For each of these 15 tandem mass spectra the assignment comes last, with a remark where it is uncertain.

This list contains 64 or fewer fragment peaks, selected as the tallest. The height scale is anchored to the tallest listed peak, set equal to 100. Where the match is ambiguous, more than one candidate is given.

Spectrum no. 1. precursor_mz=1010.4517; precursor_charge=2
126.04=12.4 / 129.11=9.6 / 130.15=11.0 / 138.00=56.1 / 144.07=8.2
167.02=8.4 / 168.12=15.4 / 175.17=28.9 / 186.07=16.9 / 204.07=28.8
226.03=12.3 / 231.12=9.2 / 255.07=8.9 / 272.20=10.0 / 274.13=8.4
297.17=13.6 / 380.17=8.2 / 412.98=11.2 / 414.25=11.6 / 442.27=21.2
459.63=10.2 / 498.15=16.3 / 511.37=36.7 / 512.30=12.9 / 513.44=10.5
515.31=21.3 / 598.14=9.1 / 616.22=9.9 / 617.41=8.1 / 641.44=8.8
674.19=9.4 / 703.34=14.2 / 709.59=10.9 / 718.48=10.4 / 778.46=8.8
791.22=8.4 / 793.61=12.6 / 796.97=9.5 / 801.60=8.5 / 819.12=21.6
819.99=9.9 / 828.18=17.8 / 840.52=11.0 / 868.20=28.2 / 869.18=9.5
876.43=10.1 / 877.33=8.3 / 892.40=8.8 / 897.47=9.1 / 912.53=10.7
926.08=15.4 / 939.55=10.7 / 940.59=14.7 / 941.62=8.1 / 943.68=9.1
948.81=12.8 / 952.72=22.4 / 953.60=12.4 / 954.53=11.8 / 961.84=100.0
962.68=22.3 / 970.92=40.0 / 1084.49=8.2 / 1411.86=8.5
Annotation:
y1	175.17
y2-H2O	272.20
a4	414.25
b4	442.27
b5-H3PO4	511.37
b5-H3PO4 isotope	512.30
y5	515.31
y6	616.22
y7	703.34
y15-H3PO4 2+	819.12
y8	840.52
y15 2+	868.20
y16-H3PO4 2+	876.43
precursor-H3PO4 2+	961.84
y10	1084.49
Shortlist:
  VADRS[+79.9663]PTEMLHSTPAGDR	0.90
  VADRSPT[+79.9663]EMLHSTPAGDR	0.10

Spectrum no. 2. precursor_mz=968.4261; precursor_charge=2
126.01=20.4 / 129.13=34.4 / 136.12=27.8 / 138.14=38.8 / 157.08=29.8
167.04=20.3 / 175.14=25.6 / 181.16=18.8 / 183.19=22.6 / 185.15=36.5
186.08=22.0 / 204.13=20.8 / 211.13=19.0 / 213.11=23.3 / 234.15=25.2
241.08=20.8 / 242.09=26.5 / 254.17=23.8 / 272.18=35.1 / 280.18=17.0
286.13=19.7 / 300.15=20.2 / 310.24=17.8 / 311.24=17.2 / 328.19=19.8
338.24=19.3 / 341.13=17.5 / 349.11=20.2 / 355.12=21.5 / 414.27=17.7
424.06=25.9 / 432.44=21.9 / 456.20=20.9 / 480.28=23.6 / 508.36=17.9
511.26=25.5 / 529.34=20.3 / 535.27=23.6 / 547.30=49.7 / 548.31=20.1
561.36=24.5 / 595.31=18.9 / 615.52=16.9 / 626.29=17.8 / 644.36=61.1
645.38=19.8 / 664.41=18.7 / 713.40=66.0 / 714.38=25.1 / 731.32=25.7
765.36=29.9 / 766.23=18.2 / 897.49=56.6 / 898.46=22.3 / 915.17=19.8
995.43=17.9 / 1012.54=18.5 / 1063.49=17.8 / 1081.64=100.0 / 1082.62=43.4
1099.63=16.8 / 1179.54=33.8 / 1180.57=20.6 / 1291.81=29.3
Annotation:
y1-H2O	129.13
y2	234.15
b3	286.13
y3	349.11
b4-H2O	355.12
y5-H2O or b6-H2O	529.34
y5 or b6	547.30
b7-H2O	626.29
b7	644.36
b7 isotope	645.38
y7-H3PO4	713.40
y6	714.38
y9-H3PO4	897.49
y8	898.46
y9	995.43
y11-H3PO4	1081.64
y11	1179.54
y11 isotope	1180.57
y13-H3PO4 or b14-H3PO4	1291.81
Shortlist:
  MGPSSSPIPSPSPS[+79.9663]PTDSK	0.50
  MGPSSSPIPSPS[+79.9663]PSPTDSK	0.40

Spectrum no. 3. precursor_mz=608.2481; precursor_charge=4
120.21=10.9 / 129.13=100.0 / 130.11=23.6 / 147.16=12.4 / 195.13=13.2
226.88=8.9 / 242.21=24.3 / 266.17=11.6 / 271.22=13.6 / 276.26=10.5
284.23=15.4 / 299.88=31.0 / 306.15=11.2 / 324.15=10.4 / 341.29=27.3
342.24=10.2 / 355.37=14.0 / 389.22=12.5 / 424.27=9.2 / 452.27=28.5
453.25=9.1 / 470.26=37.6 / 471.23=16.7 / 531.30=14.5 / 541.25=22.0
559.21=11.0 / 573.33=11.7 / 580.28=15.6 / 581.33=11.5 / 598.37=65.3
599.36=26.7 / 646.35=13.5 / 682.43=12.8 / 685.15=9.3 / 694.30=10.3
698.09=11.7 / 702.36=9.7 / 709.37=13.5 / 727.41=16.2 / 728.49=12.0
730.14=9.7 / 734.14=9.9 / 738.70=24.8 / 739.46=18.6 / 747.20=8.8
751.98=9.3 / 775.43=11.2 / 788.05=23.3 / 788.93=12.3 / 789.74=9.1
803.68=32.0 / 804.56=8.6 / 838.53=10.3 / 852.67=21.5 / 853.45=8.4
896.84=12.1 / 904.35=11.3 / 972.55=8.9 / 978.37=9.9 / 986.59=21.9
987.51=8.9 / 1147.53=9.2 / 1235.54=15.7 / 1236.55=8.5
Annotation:
immonium F	120.21
y1-H2O	129.13
y1	147.16
b3 2+	195.13
b2	242.21
y2-H2O	266.17
y5 2+	271.22
y2	284.23
y6 2+	299.88
y3	341.29
b3	389.22
y4-H2O	452.27
y4	470.26
y5	541.25
b5-H2O	573.33
b10-H2O 2+ or y6-H2O	580.28
y6	598.37
y6 isotope	599.36
b6-H2O	702.36
y7-H2O	709.37
y7	727.41
y13 2+	734.14
b13 2+	788.05
b14-H3PO4 2+	803.68
b14 2+	852.67
Shortlist:
  LKFSDEEDGRDS[+79.9663]DEEGAEGHK	0.80
  LKFS[+79.9663]DEEDGRDSDEEGAEGHK	0.20

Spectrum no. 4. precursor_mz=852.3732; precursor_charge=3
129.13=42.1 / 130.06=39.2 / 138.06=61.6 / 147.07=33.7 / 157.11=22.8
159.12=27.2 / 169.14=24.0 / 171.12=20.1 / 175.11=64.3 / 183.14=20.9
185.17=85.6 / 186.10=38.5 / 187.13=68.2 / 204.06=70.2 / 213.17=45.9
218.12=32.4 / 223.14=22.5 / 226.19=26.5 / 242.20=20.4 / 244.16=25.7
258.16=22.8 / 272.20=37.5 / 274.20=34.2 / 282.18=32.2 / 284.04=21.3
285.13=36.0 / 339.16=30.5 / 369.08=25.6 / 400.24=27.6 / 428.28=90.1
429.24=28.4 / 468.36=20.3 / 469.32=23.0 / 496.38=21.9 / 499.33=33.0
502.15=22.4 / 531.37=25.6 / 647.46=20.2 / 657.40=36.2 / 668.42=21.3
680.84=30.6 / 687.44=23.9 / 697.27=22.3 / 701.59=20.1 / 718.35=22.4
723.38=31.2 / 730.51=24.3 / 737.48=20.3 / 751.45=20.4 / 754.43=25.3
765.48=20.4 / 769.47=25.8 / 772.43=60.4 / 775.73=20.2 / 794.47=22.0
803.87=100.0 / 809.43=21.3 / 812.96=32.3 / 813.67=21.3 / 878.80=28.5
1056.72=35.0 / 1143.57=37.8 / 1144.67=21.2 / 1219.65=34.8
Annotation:
y1-H2O	157.11
immonium W	159.12
y1	175.11
y2	274.20
b2	285.13
b3	400.24
y4	531.37
y5	668.42
b13-H3PO4 2+	701.59
y6-H2O	751.45
y6	769.47
y9 or b19-H3PO4 2+	1056.72
y10	1143.57
y10 isotope	1144.67
Shortlist:
  FHDTSS[+79.9663]PLM[+15.9949]ATQSSAETHWAVR	0.50
  FHDT[+79.9663]SSPLM[+15.9949]ATQSSAETHWAVR	0.20
  FHDTS[+79.9663]SPLM[+15.9949]ATQSSAETHWAVR	0.15

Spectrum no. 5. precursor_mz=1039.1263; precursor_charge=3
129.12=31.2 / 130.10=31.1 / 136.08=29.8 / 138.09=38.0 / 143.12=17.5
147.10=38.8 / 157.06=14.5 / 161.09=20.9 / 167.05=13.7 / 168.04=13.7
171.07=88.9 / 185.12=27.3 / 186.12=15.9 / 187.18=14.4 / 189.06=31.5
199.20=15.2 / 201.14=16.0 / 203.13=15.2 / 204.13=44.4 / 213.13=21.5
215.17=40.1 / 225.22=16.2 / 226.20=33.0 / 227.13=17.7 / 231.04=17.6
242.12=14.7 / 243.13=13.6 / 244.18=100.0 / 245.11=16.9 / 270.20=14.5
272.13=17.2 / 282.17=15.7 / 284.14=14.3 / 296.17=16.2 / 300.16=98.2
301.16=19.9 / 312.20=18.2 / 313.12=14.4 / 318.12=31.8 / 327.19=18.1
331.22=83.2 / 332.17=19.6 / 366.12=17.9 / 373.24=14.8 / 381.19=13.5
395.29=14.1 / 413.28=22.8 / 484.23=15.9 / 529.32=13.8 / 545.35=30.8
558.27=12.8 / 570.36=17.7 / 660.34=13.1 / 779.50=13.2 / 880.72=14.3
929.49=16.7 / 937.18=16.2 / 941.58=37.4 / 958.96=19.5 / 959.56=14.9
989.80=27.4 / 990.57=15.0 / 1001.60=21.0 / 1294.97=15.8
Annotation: -
Shortlist: not identified

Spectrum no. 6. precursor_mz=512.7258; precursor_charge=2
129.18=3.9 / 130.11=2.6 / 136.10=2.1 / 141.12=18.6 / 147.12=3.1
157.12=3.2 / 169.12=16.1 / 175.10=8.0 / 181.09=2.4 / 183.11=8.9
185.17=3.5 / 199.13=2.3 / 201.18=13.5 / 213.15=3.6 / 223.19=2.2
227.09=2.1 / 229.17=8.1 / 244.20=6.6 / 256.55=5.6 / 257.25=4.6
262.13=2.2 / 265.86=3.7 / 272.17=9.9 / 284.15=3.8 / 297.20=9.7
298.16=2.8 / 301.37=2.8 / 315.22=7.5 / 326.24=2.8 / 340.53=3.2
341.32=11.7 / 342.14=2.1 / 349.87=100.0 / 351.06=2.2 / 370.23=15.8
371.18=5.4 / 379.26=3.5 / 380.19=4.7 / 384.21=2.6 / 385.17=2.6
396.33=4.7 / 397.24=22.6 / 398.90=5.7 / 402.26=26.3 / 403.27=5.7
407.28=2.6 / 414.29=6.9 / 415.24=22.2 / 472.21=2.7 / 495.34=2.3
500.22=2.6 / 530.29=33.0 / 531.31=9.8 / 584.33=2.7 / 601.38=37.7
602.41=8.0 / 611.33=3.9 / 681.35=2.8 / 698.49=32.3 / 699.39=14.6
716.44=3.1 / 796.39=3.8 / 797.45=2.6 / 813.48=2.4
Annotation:
y1-H2O	157.12
y1	175.10
a2	201.18
b2	229.17
y2-H3PO4	244.20
y3-H3PO4	315.22
b3	326.24
y6-H2O 2+	341.32
y7-H3PO4 2+	349.87
b4-H2O	379.26
b4	397.24
y4-H3PO4	402.26
y4-H3PO4 isotope	403.27
y4	500.22
y5-H3PO4	530.29
y5-H3PO4 isotope	531.31
y6-H3PO4	601.38
y6-H3PO4 isotope	602.41
y5-NH3	611.33
y6-H2O	681.35
y7-H3PO4	698.49
y7	796.39
y8-H3PO4	813.48
Shortlist:
  LDPAQSAS[+79.9663]R	0.85
  LDPAQS[+79.9663]ASR	0.10

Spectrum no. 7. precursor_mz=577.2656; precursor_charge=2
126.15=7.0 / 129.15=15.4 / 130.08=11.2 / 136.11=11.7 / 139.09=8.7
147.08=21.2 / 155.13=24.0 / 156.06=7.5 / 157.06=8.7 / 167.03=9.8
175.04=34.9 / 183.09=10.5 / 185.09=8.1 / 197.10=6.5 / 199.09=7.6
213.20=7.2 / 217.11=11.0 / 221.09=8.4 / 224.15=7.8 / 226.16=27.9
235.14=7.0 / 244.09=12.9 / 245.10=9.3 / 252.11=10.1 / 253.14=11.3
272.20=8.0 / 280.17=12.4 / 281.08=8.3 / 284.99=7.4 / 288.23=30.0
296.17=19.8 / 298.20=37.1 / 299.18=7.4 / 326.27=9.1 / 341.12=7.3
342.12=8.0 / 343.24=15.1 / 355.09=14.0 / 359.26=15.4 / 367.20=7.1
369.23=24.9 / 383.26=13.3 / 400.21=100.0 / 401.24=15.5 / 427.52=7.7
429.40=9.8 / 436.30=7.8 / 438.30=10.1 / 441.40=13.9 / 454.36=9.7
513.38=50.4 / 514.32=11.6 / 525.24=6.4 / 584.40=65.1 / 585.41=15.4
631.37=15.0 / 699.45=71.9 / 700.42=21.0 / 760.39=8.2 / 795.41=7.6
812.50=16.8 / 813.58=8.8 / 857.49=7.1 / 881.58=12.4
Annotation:
b2-H3PO4	157.06
y1	175.04
b3-H3PO4	244.09
b3	342.12
y3	343.24
y4-NH3	383.26
y4	400.21
y4 isotope	401.24
y5	513.38
y5 isotope	514.32
y6	584.40
y6 isotope	585.41
y7	699.45
y7 isotope	700.42
y8-NH3	795.41
y8	812.50
y8 isotope	813.58
Shortlist:
  SS[+79.9663]SLDALGPAR	0.45
  S[+79.9663]SSLDALGPAR	0.30
  SSS[+79.9663]LDALGPAR	0.25

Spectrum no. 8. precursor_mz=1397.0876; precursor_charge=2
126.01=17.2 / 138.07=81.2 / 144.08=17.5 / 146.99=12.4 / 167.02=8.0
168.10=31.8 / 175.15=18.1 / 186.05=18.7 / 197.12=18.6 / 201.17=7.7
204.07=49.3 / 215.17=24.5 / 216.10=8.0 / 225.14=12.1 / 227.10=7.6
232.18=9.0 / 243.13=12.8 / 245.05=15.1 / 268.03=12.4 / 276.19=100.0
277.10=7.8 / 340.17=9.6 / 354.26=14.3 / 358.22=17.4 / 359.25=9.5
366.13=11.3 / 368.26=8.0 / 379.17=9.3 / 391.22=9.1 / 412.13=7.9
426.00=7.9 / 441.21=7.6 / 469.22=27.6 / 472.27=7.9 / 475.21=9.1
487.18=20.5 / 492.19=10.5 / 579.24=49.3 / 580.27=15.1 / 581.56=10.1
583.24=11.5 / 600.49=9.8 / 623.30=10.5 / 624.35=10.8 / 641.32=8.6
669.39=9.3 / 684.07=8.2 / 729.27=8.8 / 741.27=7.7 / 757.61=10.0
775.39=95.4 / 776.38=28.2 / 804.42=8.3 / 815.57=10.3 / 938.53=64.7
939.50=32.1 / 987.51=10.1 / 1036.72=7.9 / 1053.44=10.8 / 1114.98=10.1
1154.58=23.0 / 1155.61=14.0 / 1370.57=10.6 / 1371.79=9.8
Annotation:
y1	175.15
a2	215.17
b2-H2O	225.14
b2	243.13
y2	276.19
b3-H2O	354.26
y3	391.22
b4-H2O	469.22
y4-NH3	475.21
b4	487.18
y4	492.19
y5	579.24
y5 isotope	580.27
b6-H2O	669.39
y13-H2O 2+	741.27
y7	775.39
y7 isotope	776.38
y8	938.53
y8 isotope	939.50
y9	1053.44
y10	1154.58
y10 isotope	1155.61
y12	1370.57
Shortlist:
  EIEDLSQSQS[+79.9663]PESETDYPVSTDTR	0.80
  EIEDLSQS[+79.9663]QSPESETDYPVSTDTR	0.10
  EIEDLSQSQSPES[+79.9663]ETDYPVSTDTR	0.05

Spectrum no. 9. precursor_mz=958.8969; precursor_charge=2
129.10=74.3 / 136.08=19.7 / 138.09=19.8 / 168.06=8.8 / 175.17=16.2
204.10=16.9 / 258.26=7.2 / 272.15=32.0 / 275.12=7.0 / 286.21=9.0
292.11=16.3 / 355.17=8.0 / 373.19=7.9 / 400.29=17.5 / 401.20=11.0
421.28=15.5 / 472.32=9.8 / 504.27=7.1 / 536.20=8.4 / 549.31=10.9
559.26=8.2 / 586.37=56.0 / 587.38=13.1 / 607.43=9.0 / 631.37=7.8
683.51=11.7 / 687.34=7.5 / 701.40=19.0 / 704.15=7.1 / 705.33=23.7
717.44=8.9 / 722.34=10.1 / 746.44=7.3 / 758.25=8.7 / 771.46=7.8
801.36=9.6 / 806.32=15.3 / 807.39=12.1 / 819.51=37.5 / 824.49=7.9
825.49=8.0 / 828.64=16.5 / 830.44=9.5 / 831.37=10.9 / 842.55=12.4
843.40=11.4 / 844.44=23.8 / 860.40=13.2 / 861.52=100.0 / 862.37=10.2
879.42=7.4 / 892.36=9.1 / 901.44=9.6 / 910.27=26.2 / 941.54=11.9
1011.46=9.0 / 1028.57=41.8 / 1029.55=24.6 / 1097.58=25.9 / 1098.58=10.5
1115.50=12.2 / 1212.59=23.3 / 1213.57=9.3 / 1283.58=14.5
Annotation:
y1	175.17
y2	272.15
b2-NH3	275.12
b2	292.11
y3	400.29
b3	421.28
b4	536.20
y10-H3PO4 2+	549.31
y5	586.37
y5 isotope	587.38
b5	607.43
y6	701.40
b6-NH3	705.33
b6	722.34
y15-H3PO4 2+	828.64
y7	830.44
y9-NH3	1011.46
y9	1028.57
y9 isotope	1029.55
y10-H3PO4	1097.58
y10-H3PO4 isotope	1098.58
y11-H3PO4	1212.59
y11-H3PO4 isotope	1213.57
y12-H3PO4	1283.58
Shortlist:
  YKEDADS[+79.9663]PTEDGEKPR	0.98

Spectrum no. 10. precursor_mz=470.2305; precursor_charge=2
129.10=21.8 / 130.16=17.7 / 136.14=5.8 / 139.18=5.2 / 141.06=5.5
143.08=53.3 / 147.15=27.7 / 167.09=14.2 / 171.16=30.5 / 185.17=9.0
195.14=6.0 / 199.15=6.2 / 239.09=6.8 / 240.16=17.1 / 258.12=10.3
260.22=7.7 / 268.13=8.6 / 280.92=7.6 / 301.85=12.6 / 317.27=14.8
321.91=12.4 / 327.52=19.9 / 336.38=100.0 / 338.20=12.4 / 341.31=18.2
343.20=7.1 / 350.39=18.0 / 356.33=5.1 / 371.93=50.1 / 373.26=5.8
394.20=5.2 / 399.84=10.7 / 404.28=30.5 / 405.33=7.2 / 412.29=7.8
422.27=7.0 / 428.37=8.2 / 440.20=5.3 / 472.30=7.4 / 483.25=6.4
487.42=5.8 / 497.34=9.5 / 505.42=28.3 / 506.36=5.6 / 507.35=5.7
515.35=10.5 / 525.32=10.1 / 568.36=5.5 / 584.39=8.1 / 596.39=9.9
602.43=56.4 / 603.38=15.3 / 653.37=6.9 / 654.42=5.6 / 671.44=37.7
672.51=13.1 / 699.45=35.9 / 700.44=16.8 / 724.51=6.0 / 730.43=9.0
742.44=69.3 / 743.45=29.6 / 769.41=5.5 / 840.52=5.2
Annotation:
y1-H2O	129.10
a2	143.08
y1	147.15
b2	171.16
b3-H3PO4	240.16
y2	260.22
y6 2+	301.85
y3	317.27
y7-H3PO4 2+	336.38
b3	338.20
y8-H3PO4 2+	371.93
y4	404.28
y4 isotope	405.33
y5-H2O	487.42
y5	505.42
y5 isotope	506.36
b6-H3PO4	525.32
y6-H2O	584.39
y6	602.43
y6 isotope	603.38
y7-H3PO4	671.44
y7-H3PO4 isotope	672.51
y8-H3PO4	742.44
y8-H3PO4 isotope	743.45
y7	769.41
y8	840.52
Shortlist:
  VAS[+79.9663]PTSGLK	0.99

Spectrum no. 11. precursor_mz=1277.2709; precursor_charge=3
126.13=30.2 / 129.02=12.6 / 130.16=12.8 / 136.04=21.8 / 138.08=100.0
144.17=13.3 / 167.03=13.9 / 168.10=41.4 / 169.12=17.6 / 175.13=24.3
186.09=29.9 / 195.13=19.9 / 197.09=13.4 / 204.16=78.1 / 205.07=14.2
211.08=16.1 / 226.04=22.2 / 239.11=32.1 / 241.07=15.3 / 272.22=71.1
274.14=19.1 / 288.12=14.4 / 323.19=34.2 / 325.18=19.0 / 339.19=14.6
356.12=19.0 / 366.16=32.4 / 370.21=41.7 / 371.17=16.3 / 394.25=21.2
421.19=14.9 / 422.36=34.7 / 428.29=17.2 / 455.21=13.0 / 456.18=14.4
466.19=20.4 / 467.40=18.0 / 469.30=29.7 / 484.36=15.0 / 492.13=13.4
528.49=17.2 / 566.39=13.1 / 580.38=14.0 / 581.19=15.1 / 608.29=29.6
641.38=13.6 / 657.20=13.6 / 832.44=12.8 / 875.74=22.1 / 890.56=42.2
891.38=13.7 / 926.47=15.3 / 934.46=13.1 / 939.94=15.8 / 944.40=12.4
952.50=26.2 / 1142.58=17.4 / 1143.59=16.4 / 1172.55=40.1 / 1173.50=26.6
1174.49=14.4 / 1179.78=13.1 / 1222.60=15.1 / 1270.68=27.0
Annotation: -
Shortlist: unidentified

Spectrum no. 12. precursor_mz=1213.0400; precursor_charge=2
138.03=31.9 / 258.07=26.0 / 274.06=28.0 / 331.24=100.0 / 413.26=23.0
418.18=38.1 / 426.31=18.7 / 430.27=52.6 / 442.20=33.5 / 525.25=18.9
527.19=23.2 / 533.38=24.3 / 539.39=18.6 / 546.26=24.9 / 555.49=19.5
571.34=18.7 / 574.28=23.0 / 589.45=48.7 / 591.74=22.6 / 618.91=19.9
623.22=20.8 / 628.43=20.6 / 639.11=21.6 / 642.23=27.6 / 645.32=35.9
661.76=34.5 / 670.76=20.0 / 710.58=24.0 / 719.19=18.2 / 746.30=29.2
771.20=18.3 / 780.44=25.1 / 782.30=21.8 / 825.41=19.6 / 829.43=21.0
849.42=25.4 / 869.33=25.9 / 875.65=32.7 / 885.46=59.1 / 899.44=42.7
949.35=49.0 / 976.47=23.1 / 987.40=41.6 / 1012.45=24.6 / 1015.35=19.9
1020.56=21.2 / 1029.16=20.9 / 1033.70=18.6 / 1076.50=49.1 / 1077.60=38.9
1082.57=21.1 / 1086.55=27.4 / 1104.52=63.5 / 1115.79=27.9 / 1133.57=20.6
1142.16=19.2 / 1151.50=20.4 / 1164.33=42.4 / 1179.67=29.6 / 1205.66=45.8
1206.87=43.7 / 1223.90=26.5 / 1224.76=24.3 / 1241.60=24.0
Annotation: -
Shortlist: unknown

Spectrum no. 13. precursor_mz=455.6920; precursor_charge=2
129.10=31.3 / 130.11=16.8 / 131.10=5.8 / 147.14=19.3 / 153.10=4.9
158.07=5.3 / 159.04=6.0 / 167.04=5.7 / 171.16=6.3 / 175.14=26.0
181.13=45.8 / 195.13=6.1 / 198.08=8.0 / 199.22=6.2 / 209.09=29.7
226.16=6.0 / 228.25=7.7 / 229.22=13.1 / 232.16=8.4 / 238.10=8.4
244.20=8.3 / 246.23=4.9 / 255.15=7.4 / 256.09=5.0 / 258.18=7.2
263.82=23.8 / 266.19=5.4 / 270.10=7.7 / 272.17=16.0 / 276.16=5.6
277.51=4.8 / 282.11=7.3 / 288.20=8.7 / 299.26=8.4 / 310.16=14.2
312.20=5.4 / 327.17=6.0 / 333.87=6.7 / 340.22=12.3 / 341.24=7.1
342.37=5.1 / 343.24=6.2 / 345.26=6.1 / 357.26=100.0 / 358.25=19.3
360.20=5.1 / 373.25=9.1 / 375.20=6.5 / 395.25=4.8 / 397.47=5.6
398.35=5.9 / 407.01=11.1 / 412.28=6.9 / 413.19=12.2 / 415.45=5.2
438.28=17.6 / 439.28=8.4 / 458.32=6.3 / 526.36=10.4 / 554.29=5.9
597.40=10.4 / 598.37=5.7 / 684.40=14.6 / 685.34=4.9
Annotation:
b2	129.10
y1-NH3	158.07
y1	175.14
b3-H2O	198.08
y4 2+	229.22
y2	232.16
y5-H3PO4 2+	263.82
y6-H3PO4 2+	299.26
y3	360.20
precursor-H3PO4 2+	407.01
y5-H3PO4	526.36
y6-H3PO4	597.40
y7-H3PO4	684.40
y7-H3PO4 isotope	685.34
Shortlist:
  GASAS[+79.9663]PQGR	0.98

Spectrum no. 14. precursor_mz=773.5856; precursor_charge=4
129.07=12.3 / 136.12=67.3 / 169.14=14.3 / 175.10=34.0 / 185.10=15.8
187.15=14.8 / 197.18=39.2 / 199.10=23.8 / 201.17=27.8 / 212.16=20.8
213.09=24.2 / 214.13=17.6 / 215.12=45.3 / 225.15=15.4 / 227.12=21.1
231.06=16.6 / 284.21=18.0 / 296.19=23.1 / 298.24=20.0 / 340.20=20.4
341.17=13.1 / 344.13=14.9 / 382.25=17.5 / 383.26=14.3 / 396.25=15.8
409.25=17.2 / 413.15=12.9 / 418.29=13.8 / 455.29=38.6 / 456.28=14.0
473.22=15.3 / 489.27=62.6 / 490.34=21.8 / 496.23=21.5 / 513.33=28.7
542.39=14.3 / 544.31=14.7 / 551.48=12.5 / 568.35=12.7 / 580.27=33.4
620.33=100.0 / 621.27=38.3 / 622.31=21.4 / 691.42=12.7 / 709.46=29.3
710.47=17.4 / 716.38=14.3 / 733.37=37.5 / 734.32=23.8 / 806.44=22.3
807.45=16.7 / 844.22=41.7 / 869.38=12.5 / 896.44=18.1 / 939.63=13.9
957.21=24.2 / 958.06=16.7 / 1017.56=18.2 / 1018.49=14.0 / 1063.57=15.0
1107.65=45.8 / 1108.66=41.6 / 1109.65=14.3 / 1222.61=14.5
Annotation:
immonium Y	136.12
y1	175.10
a2	215.12
b2-H2O	225.15
b3-H2O	340.20
y3	418.29
b4-H2O	455.29
b4-H2O isotope	456.28
b4	473.22
y4	489.27
y4 isotope	490.34
b5-H2O	568.35
y5	620.33
y5 isotope	621.27
y6-NH3	716.38
y6	733.37
y14 2+	844.22
b8-H3PO4	869.38
y7	896.44
y16 2+	957.21
y9	1107.65
y10	1222.61
Shortlist:
  ELDDISLT[+79.9663]PDPEPTHEDPNYLMANER	0.80
  ELDDIS[+79.9663]LTPDPEPTHEDPNYLMANER	0.15

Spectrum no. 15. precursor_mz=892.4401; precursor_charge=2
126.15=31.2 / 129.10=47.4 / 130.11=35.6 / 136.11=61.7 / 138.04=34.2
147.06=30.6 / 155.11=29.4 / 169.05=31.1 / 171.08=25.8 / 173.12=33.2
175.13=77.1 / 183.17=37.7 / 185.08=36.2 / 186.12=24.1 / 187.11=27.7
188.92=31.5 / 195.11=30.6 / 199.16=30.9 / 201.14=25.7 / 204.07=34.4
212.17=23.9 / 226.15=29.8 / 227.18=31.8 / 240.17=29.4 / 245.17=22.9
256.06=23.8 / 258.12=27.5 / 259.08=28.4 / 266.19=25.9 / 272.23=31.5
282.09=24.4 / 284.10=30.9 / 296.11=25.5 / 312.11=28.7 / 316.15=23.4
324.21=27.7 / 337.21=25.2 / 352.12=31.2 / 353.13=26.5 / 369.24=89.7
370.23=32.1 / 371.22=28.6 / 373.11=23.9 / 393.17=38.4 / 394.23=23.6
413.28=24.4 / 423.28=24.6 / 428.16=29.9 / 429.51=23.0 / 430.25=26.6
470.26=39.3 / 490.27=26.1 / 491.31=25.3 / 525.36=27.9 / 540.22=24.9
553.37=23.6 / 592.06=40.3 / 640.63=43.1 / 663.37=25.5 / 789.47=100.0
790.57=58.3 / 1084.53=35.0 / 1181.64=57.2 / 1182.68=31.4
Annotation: -
Shortlist: no reliable match

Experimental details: The sample was obtained from Mus musculus. Run on Orbitrap Fusion Lumos. Fragment tolerance: 0.5 m/z.